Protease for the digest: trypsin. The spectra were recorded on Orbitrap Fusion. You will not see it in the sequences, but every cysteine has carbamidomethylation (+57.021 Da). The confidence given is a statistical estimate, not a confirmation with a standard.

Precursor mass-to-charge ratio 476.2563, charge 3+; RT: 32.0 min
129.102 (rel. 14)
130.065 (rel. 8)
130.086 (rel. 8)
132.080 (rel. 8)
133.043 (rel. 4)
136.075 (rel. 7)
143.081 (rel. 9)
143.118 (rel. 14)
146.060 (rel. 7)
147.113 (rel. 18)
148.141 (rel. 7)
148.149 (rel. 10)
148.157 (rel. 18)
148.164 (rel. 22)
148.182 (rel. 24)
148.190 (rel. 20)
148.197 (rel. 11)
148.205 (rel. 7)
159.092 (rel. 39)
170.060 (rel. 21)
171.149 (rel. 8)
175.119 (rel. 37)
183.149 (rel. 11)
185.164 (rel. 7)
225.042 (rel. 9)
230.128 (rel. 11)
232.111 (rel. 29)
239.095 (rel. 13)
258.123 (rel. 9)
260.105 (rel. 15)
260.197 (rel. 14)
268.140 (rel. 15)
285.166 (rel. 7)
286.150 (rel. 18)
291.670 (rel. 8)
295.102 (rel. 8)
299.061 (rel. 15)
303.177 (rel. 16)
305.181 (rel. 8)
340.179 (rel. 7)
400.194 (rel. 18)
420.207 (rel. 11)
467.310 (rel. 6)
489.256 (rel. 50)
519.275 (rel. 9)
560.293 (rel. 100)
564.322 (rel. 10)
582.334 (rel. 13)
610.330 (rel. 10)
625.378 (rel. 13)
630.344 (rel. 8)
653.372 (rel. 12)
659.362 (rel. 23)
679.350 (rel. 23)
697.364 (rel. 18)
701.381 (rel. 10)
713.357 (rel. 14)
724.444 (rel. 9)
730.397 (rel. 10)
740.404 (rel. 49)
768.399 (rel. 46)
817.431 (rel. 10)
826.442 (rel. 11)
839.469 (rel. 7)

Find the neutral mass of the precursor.
The m/z less the proton mass (1.00728), all multiplied by 3, is 1425.747 Da.

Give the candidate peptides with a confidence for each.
{"DQRPISAVAWQR": "very strong"}

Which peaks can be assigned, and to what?
175.119 (y1+), 303.177 (y2+), 489.256 (y3+), 560.293 (y4+), 659.362 (y5+), 730.397 (y6+), 817.431 (y7+), 400.194 (b3+), 610.330 (b5+), 697.364 (b6+), 768.399 (b7+), 285.166 (y2-H2O+), 286.150 (y2-NH3+), 679.350 (b6-H2O+), 340.179 (b6-H2O++), 582.334 (a5+), 740.404 (a7+), 230.128 (internal-AW-CO), 258.123 (internal-AW), 159.092 (imm W)

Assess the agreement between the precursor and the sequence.
The error is -0.4 ppm, given a calculated m/z of 476.2565.

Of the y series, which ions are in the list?
y1, y2, y3, y4, y5, y6 and y7.